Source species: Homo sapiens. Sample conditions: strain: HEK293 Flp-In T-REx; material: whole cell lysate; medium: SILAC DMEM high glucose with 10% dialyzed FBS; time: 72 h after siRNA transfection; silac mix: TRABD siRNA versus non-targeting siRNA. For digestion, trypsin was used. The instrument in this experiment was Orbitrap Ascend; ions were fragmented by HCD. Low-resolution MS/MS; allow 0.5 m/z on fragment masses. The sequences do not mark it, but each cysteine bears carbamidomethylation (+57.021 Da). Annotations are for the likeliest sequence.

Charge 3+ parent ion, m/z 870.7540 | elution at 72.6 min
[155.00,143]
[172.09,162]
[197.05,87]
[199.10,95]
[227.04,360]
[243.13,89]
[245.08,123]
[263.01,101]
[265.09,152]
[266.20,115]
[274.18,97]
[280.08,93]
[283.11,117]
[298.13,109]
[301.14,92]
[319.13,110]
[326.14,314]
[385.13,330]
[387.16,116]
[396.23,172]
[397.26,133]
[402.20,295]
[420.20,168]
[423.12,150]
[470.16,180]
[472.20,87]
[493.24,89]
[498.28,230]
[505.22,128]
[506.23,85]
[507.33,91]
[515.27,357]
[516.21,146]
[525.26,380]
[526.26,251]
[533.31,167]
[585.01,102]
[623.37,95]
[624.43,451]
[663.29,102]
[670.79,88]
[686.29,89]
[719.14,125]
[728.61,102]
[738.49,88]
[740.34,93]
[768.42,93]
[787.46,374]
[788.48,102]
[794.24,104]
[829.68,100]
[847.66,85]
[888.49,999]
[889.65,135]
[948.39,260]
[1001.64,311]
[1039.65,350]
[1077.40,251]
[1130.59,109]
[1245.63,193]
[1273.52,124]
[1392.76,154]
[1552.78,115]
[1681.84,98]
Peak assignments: {"888.49": "y7", "624.43": "y5", "525.26": "y4", "787.46": "y6", "515.27": "b5-H2O", "1039.65": "y17²⁺", "1001.64": "y8", "402.20": "b4-H2O", "1245.63": "y10", "396.23": "y3", "420.20": "b4", "533.31": "b5", "172.09": "b2", "1392.76": "y11", "265.09": "y2-H2O", "516.21": "b5-H2O M+1", "155.00": "y1 or b2-NH3", "889.65": "y7 M+1", "283.11": "y2", "1552.78": "y12", "319.13": "b3", "1130.59": "y9", "788.48": "y6 M+1", "1681.84": "y13", "623.37": "y10²⁺", "301.14": "b3-H2O", "507.33": "y4-H2O"}
Ranking:
1) GNFTLPEVAECFDEITYVELQK[Label:13C(6)15N(2)]: 99%
Modified residues: a heavy SILAC label on K22 | Molecular formula: C111[13C]6H176N24[15N]2O39S | Calculated mass: 2609.2451 Da | Matched intensity: 54% | Bonds covered: 16 of 21 | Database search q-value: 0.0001 | Order not fixed by the main ion series: G1-N2, P6-A9, Q21-K22